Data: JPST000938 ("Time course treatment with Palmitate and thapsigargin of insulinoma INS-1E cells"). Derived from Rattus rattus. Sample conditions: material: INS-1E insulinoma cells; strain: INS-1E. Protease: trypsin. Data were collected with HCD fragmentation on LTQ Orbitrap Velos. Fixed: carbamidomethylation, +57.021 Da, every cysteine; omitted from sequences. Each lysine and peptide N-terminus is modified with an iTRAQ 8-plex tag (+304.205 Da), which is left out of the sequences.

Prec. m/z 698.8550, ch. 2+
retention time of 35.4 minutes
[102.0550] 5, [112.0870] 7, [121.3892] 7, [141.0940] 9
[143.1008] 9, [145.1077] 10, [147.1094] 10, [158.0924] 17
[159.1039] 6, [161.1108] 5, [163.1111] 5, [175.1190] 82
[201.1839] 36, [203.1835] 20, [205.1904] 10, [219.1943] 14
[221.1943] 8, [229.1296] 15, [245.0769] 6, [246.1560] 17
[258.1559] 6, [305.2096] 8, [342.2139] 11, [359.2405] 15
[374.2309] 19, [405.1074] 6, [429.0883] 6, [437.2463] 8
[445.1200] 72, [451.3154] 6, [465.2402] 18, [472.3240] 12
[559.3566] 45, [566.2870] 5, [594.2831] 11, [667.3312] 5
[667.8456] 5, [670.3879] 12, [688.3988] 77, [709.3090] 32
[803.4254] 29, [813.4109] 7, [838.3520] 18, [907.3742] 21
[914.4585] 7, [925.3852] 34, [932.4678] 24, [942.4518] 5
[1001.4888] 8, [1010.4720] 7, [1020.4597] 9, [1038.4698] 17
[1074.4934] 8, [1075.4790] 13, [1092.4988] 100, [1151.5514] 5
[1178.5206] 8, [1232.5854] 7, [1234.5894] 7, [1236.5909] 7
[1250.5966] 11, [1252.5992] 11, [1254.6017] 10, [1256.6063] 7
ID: CEDESLLAR (very strong, 99%)
PTMs: only the fixed ones
Formula: C50[13C]7H97N16[15N]O21S
Monoisotopic mass: 1395.6971 Da
Error: -1.2 ppm
Intensity explained: 55%
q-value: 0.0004
Source protein: Histone-lysine N-methyltransferase, H3 lysine-36 specific (Nsd1, A0A8I6AMN8)
Position in protein: 1309-1317
Observed mass: 1395.695 Da
Assigned peaks:
[102.0550] 5 "immonium E", [112.0870] 7 "immonium R-NH3", [121.3892] 7 "unknown", [141.0940] 9 "unknown"
[143.1008] 9 "unknown", [145.1077] 10 "unknown", [147.1094] 10 "unknown", [158.0924] 17 "y1-NH3"
[159.1039] 6 "unknown", [161.1108] 5 "unknown", [163.1111] 5 "unknown", [175.1190] 82 "y1"
[201.1839] 36 "unknown", [203.1835] 20 "unknown", [205.1904] 10 "unknown", [219.1943] 14 "unknown"
[221.1943] 8 "unknown", [229.1296] 15 "y2-NH3", [245.0769] 6 "int(ED)", [246.1560] 17 "y2"
[258.1559] 6 "unknown", [305.2096] 8 "whole tag", [342.2139] 11 "y3-NH3", [359.2405] 15 "y3"
[374.2309] 19 "unknown", [405.1074] 6 "unknown", [429.0883] 6 "unknown", [437.2463] 8 "a1"
[445.1200] 72 "unknown", [451.3154] 6 "unknown", [465.2402] 18 "b1", [472.3240] 12 "y4"
[559.3566] 45 "y5", [566.2870] 5 "a2", [594.2831] 11 "b2", [667.3312] 5 "unknown"
[667.8456] 5 "unknown", [670.3879] 12 "y6-H2O", [688.3988] 77 "y6", [709.3090] 32 "b3"
[803.4254] 29 "y7", [813.4109] 7 "unknown", [838.3520] 18 "b4", [907.3742] 21 "b5-H2O"
[914.4585] 7 "y8-H2O", [925.3852] 34 "b5", [932.4678] 24 "y8", [942.4518] 5 "unknown"
[1001.4888] 8 "unknown", [1010.4720] 7 "a6", [1020.4597] 9 "b6-H2O", [1038.4698] 17 "b6"
[1074.4934] 8 "unknown", [1075.4790] 13 "unknown", [1092.4988] 100 "unknown", [1151.5514] 5 "b7"
[1178.5206] 8 "unknown", [1232.5854] 7 "unknown", [1234.5894] 7 "unknown", [1236.5909] 7 "unknown"
[1250.5966] 11 "unknown", [1252.5992] 11 "unknown", [1254.6017] 10 "unknown", [1256.6063] 7 "unknown"